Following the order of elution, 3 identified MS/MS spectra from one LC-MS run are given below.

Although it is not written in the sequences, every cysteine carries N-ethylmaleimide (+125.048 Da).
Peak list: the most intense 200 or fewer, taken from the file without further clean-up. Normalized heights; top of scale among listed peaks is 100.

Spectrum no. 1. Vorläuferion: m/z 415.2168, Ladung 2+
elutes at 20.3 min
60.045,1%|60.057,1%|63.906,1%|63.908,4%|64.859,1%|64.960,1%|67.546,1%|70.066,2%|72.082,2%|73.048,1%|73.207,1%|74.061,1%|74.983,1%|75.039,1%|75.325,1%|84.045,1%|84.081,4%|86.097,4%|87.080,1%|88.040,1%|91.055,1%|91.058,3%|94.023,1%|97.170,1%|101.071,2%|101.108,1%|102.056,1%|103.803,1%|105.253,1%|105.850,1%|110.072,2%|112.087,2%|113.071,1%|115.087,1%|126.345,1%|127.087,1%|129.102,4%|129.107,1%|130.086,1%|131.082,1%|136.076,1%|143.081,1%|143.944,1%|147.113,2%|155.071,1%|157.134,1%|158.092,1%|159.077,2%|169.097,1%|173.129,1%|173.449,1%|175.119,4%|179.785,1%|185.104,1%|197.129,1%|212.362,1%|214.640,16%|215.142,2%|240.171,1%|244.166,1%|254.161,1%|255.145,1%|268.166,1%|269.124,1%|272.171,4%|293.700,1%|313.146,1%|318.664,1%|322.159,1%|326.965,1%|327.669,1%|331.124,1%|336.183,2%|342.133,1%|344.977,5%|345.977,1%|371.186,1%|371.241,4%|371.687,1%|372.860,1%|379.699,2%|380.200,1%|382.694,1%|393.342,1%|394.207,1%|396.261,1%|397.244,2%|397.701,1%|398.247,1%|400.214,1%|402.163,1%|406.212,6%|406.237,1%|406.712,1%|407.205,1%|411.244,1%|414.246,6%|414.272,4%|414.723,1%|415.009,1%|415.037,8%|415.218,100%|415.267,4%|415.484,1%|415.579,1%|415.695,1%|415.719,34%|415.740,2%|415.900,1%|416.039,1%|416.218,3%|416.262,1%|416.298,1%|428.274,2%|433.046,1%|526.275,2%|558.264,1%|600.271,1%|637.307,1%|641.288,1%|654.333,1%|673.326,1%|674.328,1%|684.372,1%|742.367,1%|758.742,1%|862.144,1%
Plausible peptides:
#1 SANERPR (prob. 0.90)
Modifications: none; Monoisotopic mass: 828.4202 Da; Species: Drosophila melanogaster; Observed mass: 828.419 Da
Peaks accounted for:
ion	m/z
a1	60.045
immonium P	70.066
immonium E-18	84.045
immonium E	102.056
immonium R-17	112.087
a2	131.082
y1-17	158.092
b2	159.077
y1	175.119
y2-18	254.161
y2-17	255.145
y2	272.171
y5-17(2+)	327.669
y5(2+)	336.183
b4	402.163
precursor-18(2+)	406.212
precursor-18(2+)+i	406.712
y3-17	411.244
precursor(2+)	415.218
y3	428.274
b5	558.264
b6-18	637.307
y5-17	654.333

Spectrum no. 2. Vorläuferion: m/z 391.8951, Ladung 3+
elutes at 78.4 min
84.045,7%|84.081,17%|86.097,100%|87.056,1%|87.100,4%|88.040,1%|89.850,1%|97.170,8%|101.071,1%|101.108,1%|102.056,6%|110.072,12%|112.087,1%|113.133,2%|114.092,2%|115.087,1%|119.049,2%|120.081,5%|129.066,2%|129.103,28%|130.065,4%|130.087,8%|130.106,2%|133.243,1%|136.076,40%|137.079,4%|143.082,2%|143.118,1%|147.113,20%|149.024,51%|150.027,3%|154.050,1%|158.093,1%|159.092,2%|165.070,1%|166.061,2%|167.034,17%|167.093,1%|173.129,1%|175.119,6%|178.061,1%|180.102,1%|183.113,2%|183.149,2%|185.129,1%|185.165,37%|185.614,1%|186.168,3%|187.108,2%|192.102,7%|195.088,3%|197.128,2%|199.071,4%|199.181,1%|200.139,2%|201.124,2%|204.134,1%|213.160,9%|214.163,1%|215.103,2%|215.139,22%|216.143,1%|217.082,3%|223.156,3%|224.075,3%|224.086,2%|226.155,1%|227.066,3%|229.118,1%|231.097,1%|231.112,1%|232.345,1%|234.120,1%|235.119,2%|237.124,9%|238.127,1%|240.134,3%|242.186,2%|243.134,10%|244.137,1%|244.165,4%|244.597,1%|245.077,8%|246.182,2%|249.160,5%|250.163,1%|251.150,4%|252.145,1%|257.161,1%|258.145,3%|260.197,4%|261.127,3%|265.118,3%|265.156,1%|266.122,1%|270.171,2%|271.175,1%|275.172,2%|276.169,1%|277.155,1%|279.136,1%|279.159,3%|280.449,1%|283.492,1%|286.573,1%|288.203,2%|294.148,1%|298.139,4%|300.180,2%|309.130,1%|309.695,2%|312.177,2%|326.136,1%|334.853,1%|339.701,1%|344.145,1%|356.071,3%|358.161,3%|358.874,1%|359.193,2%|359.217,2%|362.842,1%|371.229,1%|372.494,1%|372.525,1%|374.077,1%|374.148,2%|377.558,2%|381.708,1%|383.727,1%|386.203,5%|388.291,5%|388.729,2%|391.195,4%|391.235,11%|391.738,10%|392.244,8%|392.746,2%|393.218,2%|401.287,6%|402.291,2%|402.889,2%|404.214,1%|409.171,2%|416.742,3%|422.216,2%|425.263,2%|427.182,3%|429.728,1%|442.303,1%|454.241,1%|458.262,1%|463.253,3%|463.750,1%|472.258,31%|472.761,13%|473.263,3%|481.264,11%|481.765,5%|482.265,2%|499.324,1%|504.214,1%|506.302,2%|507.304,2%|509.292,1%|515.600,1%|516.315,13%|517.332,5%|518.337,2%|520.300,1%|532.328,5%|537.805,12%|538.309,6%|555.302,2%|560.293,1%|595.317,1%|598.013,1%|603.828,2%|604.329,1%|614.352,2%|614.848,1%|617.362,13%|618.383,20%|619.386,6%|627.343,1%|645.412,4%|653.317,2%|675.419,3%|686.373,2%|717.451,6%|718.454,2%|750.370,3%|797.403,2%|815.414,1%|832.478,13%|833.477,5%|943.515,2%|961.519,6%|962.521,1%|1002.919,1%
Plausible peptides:
#1 VIEDVTEKIK (prob. 0.99)
Modifications: none; Monoisotopic mass: 1172.6653 Da; Species: Drosophila melanogaster; Observed mass: 1172.663 Da
Peaks accounted for:
ion	m/z
immonium E-18	84.045
immonium K-17	84.081
immonium L/I	86.097
immonium L/I+i	87.100
immonium D	88.040
immonium K	101.108
immonium E	102.056
y1-18	129.103
y1-17	130.087
y1-18+i	130.106
y1	147.113
a2	185.165
a2+i	186.168
b2	213.160
b2+i	214.163
y2-18	242.186
y2	260.197
y5(2+)	309.695
int. EDV-18	326.136
int. EDV	344.145
int. IED	358.161
y9(3+)	358.874
int. TEK	359.193
int. EKI	371.229
y3	388.291
y7(2+)	416.742
int. VTEK	458.262
y8-18(2+)	472.258
y8-18(2+)+i	472.761
y8-18(2+)+2i	473.263
y8(2+)	481.264
y8(2+)+i	481.765
y8(2+)+2i	482.265
y4-18	499.324
y4	517.332
y4+i	518.337
y9(2+)	537.805
y9(2+)+i	538.309
y5	618.383
y5+i	619.386
y6	717.451
y6+i	718.454
y7	832.478
y7+i	833.477
y8-18	943.515
y8	961.519
y8+i	962.521

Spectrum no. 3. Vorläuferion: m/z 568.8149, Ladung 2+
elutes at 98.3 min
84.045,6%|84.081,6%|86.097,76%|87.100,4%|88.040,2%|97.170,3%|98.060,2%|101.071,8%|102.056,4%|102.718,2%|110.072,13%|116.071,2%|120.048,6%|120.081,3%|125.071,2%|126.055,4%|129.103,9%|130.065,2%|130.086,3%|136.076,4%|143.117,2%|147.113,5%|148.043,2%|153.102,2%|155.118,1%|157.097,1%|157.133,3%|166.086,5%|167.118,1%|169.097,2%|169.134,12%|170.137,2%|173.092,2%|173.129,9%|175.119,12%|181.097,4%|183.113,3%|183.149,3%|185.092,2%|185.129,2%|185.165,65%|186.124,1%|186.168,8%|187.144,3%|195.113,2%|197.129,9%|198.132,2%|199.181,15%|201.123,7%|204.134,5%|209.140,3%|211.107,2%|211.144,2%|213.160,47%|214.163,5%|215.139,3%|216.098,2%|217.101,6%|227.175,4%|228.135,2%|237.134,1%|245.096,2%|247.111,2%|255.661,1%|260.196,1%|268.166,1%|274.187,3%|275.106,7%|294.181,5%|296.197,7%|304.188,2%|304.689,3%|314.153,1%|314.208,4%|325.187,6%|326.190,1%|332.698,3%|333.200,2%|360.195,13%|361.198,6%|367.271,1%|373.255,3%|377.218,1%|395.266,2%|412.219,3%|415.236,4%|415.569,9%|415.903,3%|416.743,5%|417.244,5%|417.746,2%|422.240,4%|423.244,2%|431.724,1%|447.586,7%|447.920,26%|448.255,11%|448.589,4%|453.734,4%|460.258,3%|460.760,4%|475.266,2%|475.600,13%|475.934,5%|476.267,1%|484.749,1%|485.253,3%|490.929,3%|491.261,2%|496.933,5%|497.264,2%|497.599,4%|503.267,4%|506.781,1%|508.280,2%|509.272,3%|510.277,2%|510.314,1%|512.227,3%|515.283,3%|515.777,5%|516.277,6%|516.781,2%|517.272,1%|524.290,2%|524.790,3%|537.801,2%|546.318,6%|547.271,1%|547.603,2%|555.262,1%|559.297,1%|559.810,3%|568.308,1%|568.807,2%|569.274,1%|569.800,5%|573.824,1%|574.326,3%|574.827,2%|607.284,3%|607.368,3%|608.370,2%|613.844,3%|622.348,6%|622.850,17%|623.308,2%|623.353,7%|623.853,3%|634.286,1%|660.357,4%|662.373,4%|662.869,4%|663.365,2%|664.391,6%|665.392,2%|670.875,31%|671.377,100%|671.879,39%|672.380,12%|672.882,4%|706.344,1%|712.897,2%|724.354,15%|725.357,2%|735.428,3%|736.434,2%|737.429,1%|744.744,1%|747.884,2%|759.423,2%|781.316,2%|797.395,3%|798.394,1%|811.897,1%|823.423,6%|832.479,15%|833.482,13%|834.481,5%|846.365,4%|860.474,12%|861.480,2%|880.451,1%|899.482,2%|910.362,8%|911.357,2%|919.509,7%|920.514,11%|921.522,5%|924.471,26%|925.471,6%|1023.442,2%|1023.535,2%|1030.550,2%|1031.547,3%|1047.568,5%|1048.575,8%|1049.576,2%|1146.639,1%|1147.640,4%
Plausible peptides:
#1 LVTVTDM(ox)LTK (prob. 0.90)
Modifications: oxidation on M7; Monoisotopic mass: 1135.6159 Da; Species: Drosophila melanogaster; Observed mass: 1135.615 Da
Peaks accounted for:
ion	m/z
immonium K-17	84.081
immonium L/I	86.097
immonium L/I+i	87.100
immonium D	88.040
y1-18	129.103
y1-17	130.086
y1	147.113
a2	185.165
a2+i	186.168
b2	213.160
b2+i	214.163
b3-18	296.197
b3	314.208
b4-18	395.266
y7(2+)	412.219
y8-18(2+)	453.734
y9-18(2+)	503.267
y4	508.280
precursor-18(2+)	559.810
y5	623.308
y6-64	660.357
y6-18	706.344
y6	724.354
y6+i	725.357
y7-64	759.423
y7	823.423
y8-64	860.474
y8-64+i	861.480
y8	924.471
y8+i	925.471
y9	1023.535
Probable co-eluting peptide: LVM(ox)PPVQSPAGPHVVR (3+), giving y1 175.119, y2 274.187, b3 360.195, y3 373.255, y4 510.314, y5 607.368, y6 664.391, y7 735.428, y8 832.479, y9 919.509, y10 1047.568, y11 1146.639

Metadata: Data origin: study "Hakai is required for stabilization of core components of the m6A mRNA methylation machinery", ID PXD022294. The sample was prepared from Drosophila melanogaster. Conditions of this sample: strain: S2R+; material: cells; genotype: control knockdown (lacZ dsRNA). The proteins underwent trypsin digestion. MS instrument: Q Exactive Plus | fragmentation: HCD.